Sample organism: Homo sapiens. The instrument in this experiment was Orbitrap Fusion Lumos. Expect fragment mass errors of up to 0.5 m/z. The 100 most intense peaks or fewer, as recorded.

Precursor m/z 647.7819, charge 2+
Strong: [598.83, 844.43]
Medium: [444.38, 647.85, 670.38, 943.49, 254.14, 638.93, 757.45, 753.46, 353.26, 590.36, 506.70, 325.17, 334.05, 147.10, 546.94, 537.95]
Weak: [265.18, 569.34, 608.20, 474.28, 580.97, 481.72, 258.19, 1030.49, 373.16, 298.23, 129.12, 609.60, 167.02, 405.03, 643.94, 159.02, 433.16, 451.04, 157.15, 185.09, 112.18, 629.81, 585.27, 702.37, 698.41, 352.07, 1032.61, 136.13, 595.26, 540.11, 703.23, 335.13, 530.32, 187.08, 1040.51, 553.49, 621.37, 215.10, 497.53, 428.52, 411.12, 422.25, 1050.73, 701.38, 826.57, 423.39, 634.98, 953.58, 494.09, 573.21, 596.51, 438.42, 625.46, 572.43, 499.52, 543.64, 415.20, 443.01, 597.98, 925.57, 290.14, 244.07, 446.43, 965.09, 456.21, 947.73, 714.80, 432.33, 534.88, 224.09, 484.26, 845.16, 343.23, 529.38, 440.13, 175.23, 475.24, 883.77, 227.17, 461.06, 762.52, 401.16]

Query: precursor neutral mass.
1293.549 Da, from (m/z − 1.00728) × 2.

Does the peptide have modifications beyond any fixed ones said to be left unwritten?
Yes (phosphorylation on S1).

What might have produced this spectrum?
S[Phospho]PSVSSPEPAEK (95%)

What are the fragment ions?
- 129.12: y1-H2O
- 147.10: y1
- 167.02: b2-H3PO4
- 254.14: b3-H3PO4
- 258.19: y2-H2O
- 265.18: b2
- 334.05: b3-H2O
- 352.07: b3
- 353.26: b4-H3PO4
- 433.16: b4-H2O
- 444.38: y4
- 506.70: y10-H2O²⁺
- 598.83: precursor-H3PO4²⁺
- 638.93: precursor-H2O²⁺
- 670.38: y6
- 753.46: b8-H3PO4
- 757.45: y7
- 844.43: y8
- 925.57: y9-H2O
- 943.49: y9
- 1030.49: y10

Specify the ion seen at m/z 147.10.
That's y1 at m/z 147.10, in other words the last residue (K), charge 1+.

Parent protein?
Serine/arginine repetitive matrix protein 2 (SRRM2, Q9UQ35), residues 1727 to 1738.